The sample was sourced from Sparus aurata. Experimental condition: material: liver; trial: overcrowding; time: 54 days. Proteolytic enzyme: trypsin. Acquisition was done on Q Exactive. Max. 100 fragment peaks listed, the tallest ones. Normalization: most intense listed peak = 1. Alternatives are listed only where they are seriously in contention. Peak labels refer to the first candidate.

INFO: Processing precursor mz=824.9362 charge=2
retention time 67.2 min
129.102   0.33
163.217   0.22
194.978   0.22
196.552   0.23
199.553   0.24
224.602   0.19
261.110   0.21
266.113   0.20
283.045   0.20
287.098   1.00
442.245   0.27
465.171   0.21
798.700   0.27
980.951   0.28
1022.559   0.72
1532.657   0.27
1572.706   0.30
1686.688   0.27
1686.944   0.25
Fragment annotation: y9 1022.56, b3 +DGN 287.10, y1-H2O 129.10
Putative IDs:
- DGNLVQPAEIQSHLK: 60%
Observed mass: 1647.858 Da